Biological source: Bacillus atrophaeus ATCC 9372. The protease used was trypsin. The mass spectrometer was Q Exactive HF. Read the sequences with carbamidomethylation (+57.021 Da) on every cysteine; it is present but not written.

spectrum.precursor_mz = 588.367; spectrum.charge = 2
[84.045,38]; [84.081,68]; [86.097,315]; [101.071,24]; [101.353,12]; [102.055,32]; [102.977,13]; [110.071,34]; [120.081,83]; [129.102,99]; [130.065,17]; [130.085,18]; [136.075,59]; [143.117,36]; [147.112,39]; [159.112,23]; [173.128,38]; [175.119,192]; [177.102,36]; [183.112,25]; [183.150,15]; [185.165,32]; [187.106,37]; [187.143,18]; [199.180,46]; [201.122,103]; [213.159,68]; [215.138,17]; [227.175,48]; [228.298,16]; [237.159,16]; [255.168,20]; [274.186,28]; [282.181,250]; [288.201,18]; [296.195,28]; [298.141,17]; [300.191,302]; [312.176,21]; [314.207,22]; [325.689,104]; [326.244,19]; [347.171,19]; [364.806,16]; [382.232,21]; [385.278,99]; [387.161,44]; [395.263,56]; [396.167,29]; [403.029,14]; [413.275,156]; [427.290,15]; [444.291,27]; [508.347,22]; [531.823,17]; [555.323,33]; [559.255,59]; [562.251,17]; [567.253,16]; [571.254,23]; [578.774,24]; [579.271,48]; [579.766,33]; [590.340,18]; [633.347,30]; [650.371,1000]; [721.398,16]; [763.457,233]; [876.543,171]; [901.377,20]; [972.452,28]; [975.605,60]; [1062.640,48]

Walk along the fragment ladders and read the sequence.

For the precursor at m/z 588.367 in charge state 2+, the neutral mass is 1174.719 Da.

y series (read from the C-terminus; start 19.018, water plus a proton):
y1 175.119: +156.101 = R
y2 312.176: +137.057 = H
y? 650.371: +338.195 = an open gap
y? 763.457: +113.086 = L/I
y? 876.543: +113.086 = L/I
y? 975.605: +99.062 = V
y? 1062.640: +87.035 = S
Mass difference, last y ion to MH+: 113.09 = L/I

Reading from the N-terminal end, the b series starts at a proton (1.007):
b2 201.122: +200.115 = a gap, perhaps L/I + S, or T + V
b3 300.191: +99.069 = V
b4 413.275: +113.084 = L/I

Putting the steps together: LSVLL<gap 338.195>HR. This is not a full sequence. Read L as L or I.

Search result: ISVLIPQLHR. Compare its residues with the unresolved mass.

338.195 = PQL (calculated 338.195)
The whole peptide comes to 1174.719 Da, against 1174.719 measured.

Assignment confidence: 99%
Assignments:
Imm-Q-17 84.05
Imm-L/I 86.10
Imm-Q 101.07
Imm-H 110.07
int SV-28 159.11
a2 173.13
y1 175.12
b2-18 183.11
int VL-28 185.17
int SV 187.11
int LI-28 199.18
b2 201.12
int VL 213.16
int LI 227.18
b3-18 282.18
b3 300.19
y2 312.18
y5^2 325.69
int VLI 326.24
y6^2 382.23
a4 385.28
b4-18 395.26
b4 413.28
b5-18 508.35
y9^2 531.82
y5-17 633.35
y5 650.37
y6 763.46
y7 876.54
y8 975.61
y9 1062.64